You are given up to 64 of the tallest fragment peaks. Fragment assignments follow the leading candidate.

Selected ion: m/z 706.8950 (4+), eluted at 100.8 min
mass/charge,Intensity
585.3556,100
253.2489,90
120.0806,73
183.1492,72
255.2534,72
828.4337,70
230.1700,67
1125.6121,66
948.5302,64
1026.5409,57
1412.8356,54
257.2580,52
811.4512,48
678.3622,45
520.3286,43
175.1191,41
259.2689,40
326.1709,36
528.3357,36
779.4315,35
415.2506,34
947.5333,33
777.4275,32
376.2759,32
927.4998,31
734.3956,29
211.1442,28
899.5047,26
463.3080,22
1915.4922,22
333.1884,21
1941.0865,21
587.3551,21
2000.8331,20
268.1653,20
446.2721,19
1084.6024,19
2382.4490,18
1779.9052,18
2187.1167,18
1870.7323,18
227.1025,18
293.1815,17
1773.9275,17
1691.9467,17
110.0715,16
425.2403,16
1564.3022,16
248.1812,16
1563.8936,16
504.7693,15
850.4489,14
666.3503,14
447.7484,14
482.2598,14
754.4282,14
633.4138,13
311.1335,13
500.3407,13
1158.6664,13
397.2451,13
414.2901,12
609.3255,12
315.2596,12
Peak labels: 175.1191 y1, 333.1884 y3, 446.2721 y4, 678.3622 y6, 777.4275 y7, 947.5333 y9, 415.2506 b2, 528.3357 b3, 585.3556 b4, 811.4512 b6, 1026.5409 b8, 1125.6121 b9, 948.5302 y19-17(2+), 500.3407 a3, 268.1653 internal IGP, 230.1700 intact tag
Call: [TMT6plex]-ANIGPETNVLIMGAGPIGLVTMLSAR (very likely, 90%)
Modifications: a TMT 6/10/11-plex tag on the N-terminus
Monoisotopic mass: 2823.5553 Da
Cleavages seen: 12 of 25
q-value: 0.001
Source protein: Enoyl reductase (ER) domain-containing protein (KIW84_013055, A0A9D5BJB5)
Taxon: Pisum sativum
Stretches of unproven order: A1-N2, P5-E6, T7-N8, L10-I17, G18-L19, T21-M22, S24-A25

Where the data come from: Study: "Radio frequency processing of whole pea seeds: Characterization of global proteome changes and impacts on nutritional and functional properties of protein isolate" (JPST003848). The specimen is from Lathyrus oleraceus subsp. oleraceus. Yellow pea seeds were treated with radio frequency processing and the protein isolate was analysed by TMT-labelled global proteomics. Runs are fractions of two TMT plexes; the mixed conditions are labelled within each run. Conditions of this sample: material: seed protein isolate. The digestion used trypsin. Acquisition was done on Q Exactive.